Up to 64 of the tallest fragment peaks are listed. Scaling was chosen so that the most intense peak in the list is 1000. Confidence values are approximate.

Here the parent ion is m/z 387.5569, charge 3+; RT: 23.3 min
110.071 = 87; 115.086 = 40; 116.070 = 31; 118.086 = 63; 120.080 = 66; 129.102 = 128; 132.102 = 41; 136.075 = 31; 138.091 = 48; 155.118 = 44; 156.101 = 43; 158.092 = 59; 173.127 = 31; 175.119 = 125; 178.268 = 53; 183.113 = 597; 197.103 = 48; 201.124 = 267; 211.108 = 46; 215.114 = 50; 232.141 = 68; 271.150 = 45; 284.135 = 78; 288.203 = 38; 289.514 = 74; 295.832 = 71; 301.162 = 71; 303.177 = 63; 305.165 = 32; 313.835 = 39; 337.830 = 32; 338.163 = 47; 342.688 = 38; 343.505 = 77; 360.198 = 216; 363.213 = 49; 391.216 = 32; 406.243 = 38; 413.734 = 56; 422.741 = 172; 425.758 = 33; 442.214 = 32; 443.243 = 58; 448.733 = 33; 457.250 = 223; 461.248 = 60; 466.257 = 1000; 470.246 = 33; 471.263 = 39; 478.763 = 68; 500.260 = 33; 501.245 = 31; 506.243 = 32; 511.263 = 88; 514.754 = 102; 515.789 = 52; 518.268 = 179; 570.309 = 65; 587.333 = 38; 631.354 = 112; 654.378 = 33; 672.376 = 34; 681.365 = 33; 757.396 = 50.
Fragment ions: 118.086 y1, 201.124 y2-H2O, 271.150 b2, 406.243 b7^2+, 442.214 b4, 570.309 b5
Interpretation: RNNGKKLMTV - probable, 90%
Formula: C48H89N17O14S; Calculated mass: 1159.6496 Da; Precursor mass error: -0.6 ppm; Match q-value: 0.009; Protein: Small ribosomal subunit protein uS7 (RPS5, P46782); Observed mass: 1159.649 Da; Order not shown by the fragments: R1-N2, N3-G4, K6-L7, M8-T9

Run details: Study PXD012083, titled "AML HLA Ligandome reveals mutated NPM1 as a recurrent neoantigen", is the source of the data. The material is from Homo sapiens. The sample: clinical group: acute myeloid leukemia; extract: HLA-bound peptides (immunoprecipitation). The workflow contained no protease digestion step. These are HCD spectra.